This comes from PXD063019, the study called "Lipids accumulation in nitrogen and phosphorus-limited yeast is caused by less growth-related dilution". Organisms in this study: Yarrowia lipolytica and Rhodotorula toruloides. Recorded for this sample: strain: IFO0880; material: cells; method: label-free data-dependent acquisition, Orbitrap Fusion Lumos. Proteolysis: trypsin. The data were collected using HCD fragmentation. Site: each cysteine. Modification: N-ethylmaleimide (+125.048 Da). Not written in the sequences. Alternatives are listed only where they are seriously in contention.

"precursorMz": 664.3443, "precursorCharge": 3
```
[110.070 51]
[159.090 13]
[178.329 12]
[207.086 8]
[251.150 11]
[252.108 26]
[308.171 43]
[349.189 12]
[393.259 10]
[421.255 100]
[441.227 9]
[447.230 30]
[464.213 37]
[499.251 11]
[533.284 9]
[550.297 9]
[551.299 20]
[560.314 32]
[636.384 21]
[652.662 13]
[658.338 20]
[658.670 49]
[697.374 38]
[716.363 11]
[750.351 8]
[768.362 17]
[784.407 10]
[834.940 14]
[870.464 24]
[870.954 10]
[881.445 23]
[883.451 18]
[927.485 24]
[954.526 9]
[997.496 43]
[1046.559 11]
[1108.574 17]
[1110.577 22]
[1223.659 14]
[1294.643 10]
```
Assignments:
m/z 110.070: immonium H
m/z 159.090: immonium W
m/z 251.150: int. HI
m/z 252.108: b2
m/z 349.189: y6++
m/z 441.227: b9++
m/z 447.230: y4
m/z 499.251: y8++
m/z 560.314: y5
m/z 658.338: precursor-H2O+++
m/z 658.670: precursor-NH3+++
m/z 697.374: y6
m/z 716.363: b13++
m/z 750.351: b8-H2O
m/z 768.362: b8
m/z 834.940: y15++
m/z 870.464: y16++
m/z 881.445: b9
m/z 883.451: y7
m/z 927.485: y17++
m/z 997.496: y8
m/z 1108.574: b11
m/z 1110.577: y9
m/z 1223.659: y10
m/z 1294.643: b12
Leading candidate: HNATTGSVLINWHISQGR
Match probability: 0.99
Molecular formula: C86H135N29O26; Intensity explained: 63%; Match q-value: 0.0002; Residues whose order the peaks leave open: T4-V8, S15-R18